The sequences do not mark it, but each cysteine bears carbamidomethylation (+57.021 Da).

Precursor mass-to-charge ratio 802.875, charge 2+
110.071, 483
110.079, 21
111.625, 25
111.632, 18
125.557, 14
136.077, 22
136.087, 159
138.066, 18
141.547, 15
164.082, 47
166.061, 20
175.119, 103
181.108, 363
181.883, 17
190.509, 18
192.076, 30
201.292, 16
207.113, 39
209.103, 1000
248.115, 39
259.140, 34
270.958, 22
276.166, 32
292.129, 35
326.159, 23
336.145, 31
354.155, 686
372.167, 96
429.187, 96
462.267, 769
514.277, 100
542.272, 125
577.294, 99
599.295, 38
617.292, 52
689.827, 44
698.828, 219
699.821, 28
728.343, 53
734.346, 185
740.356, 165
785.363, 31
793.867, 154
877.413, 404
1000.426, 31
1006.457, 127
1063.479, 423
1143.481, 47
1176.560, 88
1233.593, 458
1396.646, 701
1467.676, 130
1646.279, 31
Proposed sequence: HAYGLGEHYN(+0.98)SVTR
Match probability: 0.99
Theoretical neutral mass: 1603.7379 Da
Bond coverage: 12 of 13
Protein match: Deubiquitinase OTUD6B (OTUD6B, Q8N6M0)
Measured neutral mass: 1603.735 Da
Assignments:
110.071, 483 (imm(H))
110.079, 21 (unassigned)
111.625, 25 (unassigned)
111.632, 18 (unassigned)
125.557, 14 (unassigned)
136.077, 22 (imm(Y))
136.087, 159 (unassigned)
138.066, 18 (unassigned)
141.547, 15 (unassigned)
164.082, 47 (unassigned)
166.061, 20 (unassigned)
175.119, 103 (y(1))
181.108, 363 (a(2))
181.883, 17 (unassigned)
190.509, 18 (unassigned)
192.076, 30 (unassigned)
201.292, 16 (unassigned)
207.113, 39 (unassigned)
209.103, 1000 (b(2))
248.115, 39 (unassigned)
259.140, 34 (y(2)-NH3)
270.958, 22 (unassigned)
276.166, 32 (y(2))
292.129, 35 (int. AYG)
326.159, 23 (unassigned)
336.145, 31 (unassigned)
354.155, 686 (b(3)-H2O)
372.167, 96 (b(3))
429.187, 96 (b(4))
462.267, 769 (y(4))
514.277, 100 (a(5))
542.272, 125 (b(5))
577.294, 99 (y(5))
599.295, 38 (b(6))
617.292, 52 (y(11)²⁺)
689.827, 44 (y(12)-H2O²⁺)
698.828, 219 (y(12)²⁺)
699.821, 28 (unassigned)
728.343, 53 (b(7))
734.346, 185 (y(13)²⁺)
740.356, 165 (y(6))
785.363, 31 (unassigned)
793.867, 154 (precursor-H2O²⁺)
877.413, 404 (y(7))
1000.426, 31 (unassigned)
1006.457, 127 (y(8))
1063.479, 423 (y(9))
1143.481, 47 (b(10))
1176.560, 88 (y(10))
1233.593, 458 (y(11))
1396.646, 701 (y(12))
1467.676, 130 (y(13))
1646.279, 31 (unassigned)

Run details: Species sampled: Homo sapiens. Protease: trypsin. Fragmentation type: HCD.